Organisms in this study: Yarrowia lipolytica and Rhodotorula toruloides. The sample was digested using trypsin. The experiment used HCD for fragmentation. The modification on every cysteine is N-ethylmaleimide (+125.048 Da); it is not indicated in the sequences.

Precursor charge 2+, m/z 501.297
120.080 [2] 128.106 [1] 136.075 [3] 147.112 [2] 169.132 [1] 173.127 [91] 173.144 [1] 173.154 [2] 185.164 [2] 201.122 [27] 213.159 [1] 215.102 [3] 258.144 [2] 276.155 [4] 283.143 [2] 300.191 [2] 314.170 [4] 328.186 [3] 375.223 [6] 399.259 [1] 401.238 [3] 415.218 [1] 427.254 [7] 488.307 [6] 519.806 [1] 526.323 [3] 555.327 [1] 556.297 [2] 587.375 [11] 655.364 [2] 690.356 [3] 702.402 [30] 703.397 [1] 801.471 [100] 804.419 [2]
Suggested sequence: SIVDVLVEK, very strong
Modified residues: none
Calculated mass: 1000.5805 Da
Share of listed intensity explained: 91%
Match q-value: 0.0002
Order taken from the database: S1-I2
Peak labels:
147.112: y1
173.127: a2
185.164: int IV-CO
201.122: b2
213.159: int IV
215.102: int VD
258.144: y2-H2O
276.155: y2
300.191: b3
314.170: int VDV
328.186: int IVD
375.223: y3
401.238: y7^2+
415.218: b4
427.254: int IVDV
488.307: y4
587.375: y5
702.402: y6
801.471: y7